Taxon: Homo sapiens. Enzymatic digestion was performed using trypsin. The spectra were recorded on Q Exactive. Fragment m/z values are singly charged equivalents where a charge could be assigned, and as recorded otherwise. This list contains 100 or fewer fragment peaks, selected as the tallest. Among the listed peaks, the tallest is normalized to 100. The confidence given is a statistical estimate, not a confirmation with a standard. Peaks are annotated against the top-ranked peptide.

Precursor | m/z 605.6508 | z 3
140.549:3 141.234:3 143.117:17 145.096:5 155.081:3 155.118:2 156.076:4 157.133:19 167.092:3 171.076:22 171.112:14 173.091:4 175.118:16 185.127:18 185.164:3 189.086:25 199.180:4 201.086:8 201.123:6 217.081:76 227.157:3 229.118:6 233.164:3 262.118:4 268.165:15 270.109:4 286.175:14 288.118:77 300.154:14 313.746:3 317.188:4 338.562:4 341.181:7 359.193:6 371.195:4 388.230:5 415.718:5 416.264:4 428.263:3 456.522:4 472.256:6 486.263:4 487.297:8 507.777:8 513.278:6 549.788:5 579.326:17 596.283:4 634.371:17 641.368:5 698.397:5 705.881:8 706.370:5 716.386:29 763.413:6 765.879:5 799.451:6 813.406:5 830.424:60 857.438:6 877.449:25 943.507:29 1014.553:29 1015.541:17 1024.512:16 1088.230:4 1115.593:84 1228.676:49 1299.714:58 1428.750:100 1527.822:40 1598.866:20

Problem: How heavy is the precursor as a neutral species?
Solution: Taking the proton mass 1.00728 off the m/z and then multiplying by 3 gives 1813.931 Da.

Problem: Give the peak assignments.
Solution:
175.118	y1 +R
416.264	y3 +QI
579.326	y4 +Y
716.386	y5 +H
830.424	y6 +N
415.718	y6^2
943.507	y7 +L
472.256	y7^2
1014.553	y8 +A
507.777	y8^2
1115.593	y9 +T
1228.676	y10 +L
1299.714	y11 +A
1428.750	y12 +E
1527.822	y13 +V
1598.866	y14 +A
857.438	y15^2 +D
217.081	b2 +TD
288.118	b3 +A
813.406	y6-NH3
549.788	y9-NH3^2
705.881	y12-H2O^2
706.370	y12-NH3^2
270.109	b3-H2O
189.086	a2
143.117	internal AV-CO
145.096	internal TA-CO
155.081	internal TA-H2O
157.133	internal AL-CO
171.112	internal AV
173.091	internal TA
185.127	internal AL
201.086	internal EA
201.123	internal VE-CO
229.118	internal VE
268.165	internal ALT-H2O
286.175	internal ALT
300.154	internal AVE

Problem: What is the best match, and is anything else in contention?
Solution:
  TDAVEALTALNHYQIR | very high, 99%